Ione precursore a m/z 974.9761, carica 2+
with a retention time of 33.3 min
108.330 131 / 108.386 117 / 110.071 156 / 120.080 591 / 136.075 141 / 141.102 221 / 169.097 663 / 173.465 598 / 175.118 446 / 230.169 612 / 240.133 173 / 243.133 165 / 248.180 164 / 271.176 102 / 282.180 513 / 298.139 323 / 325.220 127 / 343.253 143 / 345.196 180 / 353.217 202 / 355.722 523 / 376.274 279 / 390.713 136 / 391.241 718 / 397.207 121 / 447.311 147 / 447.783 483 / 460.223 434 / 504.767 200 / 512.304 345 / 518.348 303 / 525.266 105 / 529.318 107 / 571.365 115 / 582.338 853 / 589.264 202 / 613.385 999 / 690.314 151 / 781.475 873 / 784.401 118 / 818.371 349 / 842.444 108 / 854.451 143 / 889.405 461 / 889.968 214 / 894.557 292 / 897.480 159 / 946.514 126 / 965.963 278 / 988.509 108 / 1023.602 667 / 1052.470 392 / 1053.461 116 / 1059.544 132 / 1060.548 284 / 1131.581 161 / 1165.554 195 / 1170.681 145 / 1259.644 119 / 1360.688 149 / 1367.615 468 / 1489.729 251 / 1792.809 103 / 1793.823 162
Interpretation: [+229.1629]-DDETQAYLSDFFIR (confidence 0.99)
Modified residues: a TMT 6/10/11-plex tag on the N-terminus
Formula: C85[13C]4H130N19[15N]O29
Precursor mass error: -2.1 ppm
Explained intensity: 38%
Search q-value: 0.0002
Protein match: Importin N-terminal domain-containing protein (CTHT_0036850, G0S7M4)
Location: 984-997
Organism: Chaetomium thermophilum
Observed mass: 1947.938 Da
Residues whose order the peaks leave open: S9-D10, F11-I13
Assignments:
108.330 131 ? / 108.386 117 ? / 110.071 156 ? / 120.080 591 imm F / 136.075 141 imm Y / 141.102 221 ? / 169.097 663 ? / 173.465 598 ? / 175.118 446 y1 / 230.169 612 tag ion / 240.133 173 ? / 243.133 165 ? / 248.180 164 ? / 271.176 102 y2-NH3 / 282.180 513 ? / 298.139 323 ? / 325.220 127 ? / 343.253 143 ? / 345.196 180 b1 / 353.217 202 ? / 355.722 523 ? / 376.274 279 ? / 390.713 136 ? / 391.241 718 ? / 397.207 121 ? / 447.311 147 ? / 447.783 483 ? / 460.223 434 b2 / 504.767 200 ? / 512.304 345 ? / 518.348 303 ? / 525.266 105 ? / 529.318 107 ? / 571.365 115 ? / 582.338 853 y4 / 589.264 202 b3 / 613.385 999 ? / 690.314 151 b4 / 781.475 873 ? / 784.401 118 y6 / 818.371 349 b5 / 842.444 108 ? / 854.451 143 ? / 889.405 461 b6 / 889.968 214 ? / 894.557 292 ? / 897.480 159 y7 / 946.514 126 ? / 965.963 278 p-H2O(2+) / 988.509 108 ? / 1023.602 667 ? / 1052.470 392 b7 / 1053.461 116 ? / 1059.544 132 ? / 1060.548 284 y8 / 1131.581 161 y9 / 1165.554 195 b8 / 1170.681 145 ? / 1259.644 119 y10 / 1360.688 149 y11 / 1367.615 468 b10 / 1489.729 251 y12 / 1792.809 103 ? / 1793.823 162 ?

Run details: The sample comes from Thermochaetoides thermophila. Recorded for this sample: strain: CGMCC 3.17990; material: mycelium; medium: CCM medium; time: 3 days growth; temperature: 30, 50 and 55 °C mixed in one TMT set; fraction: 10. Enzyme used for proteolysis: trypsin. The spectra come from Q Exactive Plus, and fragmentation was by HCD.